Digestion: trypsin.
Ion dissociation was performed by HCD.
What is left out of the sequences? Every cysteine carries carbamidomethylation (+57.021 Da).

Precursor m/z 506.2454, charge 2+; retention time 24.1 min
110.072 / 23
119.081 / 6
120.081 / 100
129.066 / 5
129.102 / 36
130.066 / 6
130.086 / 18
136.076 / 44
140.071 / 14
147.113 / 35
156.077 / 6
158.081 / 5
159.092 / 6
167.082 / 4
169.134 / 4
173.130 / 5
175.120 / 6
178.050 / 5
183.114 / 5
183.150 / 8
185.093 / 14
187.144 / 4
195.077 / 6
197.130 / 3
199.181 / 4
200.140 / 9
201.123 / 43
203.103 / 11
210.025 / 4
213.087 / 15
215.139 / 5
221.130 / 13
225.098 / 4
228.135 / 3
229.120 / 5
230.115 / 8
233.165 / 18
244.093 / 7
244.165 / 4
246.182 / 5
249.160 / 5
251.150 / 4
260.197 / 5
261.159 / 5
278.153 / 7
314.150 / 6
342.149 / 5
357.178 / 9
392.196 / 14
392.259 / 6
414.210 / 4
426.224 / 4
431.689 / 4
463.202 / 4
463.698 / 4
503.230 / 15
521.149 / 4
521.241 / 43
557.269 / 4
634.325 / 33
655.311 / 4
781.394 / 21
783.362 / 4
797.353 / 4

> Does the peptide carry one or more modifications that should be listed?
No modifications to list.

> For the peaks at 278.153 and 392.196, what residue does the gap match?
The separation is 114.043, consistent with asparagine (N) at residue mass 114.043.

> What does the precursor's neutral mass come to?
From (m/z − 1.00728) × 2 we get 1010.476 Da.

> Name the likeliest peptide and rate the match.
1. ETFIENMK	confident, 99%

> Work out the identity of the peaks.
120.081 = F immonium, 129.102 = y1-H2O, 130.086 = y1-NH3, 147.113 = y1, 203.103 = a2, 213.087 = b2-H2O, 233.165 = FI-CO internal, 244.093 = EN internal, 261.159 = FI internal, 278.153 = y2, 357.178 = IEN internal, 392.196 = y3, 503.230 = y4-H2O, 521.241 = y4, 634.325 = y5, 781.394 = y6

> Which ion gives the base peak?
m/z 120.081 corresponds to F immonium, i.e. the immonium ion of phenylalanine.

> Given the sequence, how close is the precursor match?
The mass error is +1.9 ppm, as the calculated m/z is 506.2444.

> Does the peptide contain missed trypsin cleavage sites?
No missed sites.